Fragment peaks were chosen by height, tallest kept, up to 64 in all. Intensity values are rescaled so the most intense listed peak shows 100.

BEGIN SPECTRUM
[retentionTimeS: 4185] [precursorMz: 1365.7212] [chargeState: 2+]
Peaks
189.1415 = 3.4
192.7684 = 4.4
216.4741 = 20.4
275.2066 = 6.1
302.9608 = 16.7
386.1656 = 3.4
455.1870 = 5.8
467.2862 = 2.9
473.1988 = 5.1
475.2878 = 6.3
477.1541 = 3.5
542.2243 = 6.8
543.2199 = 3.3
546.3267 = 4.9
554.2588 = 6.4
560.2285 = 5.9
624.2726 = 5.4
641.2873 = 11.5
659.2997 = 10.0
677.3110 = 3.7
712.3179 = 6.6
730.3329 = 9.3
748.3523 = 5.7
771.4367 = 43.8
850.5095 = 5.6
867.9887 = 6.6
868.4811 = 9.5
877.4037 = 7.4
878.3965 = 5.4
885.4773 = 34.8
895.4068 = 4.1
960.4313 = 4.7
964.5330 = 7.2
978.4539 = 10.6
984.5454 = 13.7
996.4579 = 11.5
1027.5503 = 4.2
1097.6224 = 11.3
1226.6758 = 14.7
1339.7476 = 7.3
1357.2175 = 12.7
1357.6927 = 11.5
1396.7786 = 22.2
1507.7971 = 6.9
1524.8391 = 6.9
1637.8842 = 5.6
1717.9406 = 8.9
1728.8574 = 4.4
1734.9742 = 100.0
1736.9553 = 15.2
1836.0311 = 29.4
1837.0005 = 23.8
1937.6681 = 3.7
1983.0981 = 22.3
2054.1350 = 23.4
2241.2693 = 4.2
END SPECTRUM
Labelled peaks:
| m/z | ion |
|---|---|
| 275.21 | y2+ |
| 475.29 | y4+ |
| 546.33 | y5+ |
| 771.44 | y7+ |
| 885.48 | y8+ |
| 984.55 | y9+ |
| 1097.62 | y10+ |
| 1226.68 | y11+ |
| 1339.75 | y12+ |
| 1396.78 | y13+ |
| 1524.84 | y14+ |
| 1734.97 | y16+ |
| 867.99 | y16++ |
| 1836.03 | y17+ |
| 1983.10 | y18+ |
| 2054.14 | y19+ |
| 1027.55 | y19++ |
| 677.31 | b8+ |
| 748.35 | b9+ |
| 895.41 | b10+ |
| 996.46 | b11+ |
| 1507.80 | y14-NH3+ |
| 1717.94 | y16-NH3+ |
| 386.17 | b5-H2O+ |
| 473.20 | b6-H2O+ |
| 560.23 | b7-H2O+ |
| 659.30 | b8-H2O+ |
| 730.33 | b9-H2O+ |
| 877.40 | b10-H2O+ |
| 978.45 | b11-H2O+ |
| 1728.86 | b18-H2O+ |
| 1357.22 | precursor-NH3++ |
Candidate sequences:
#1 SSGTASSVAFTPLQGLEIVNPQAAEKK 99%
PTMs: none; Calculated monoisotopic mass: 2729.4236 Da; Precursor mass error: +1.6 ppm; Bonds covered: 15 of 26; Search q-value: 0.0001; Protein match: U4/U6 small nuclear ribonucleoprotein Prp31 (PRPF31, Q8WWY3); Protein's organism: Homo sapiens

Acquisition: The sample originates from Homo sapiens. Conditions of this sample: strain: HEK293; material: cells; extract: FLAG immunoprecipitation. The peptides result from digestion with trypsin. Mass spectrometer Q Exactive HF, fragmentation HCD.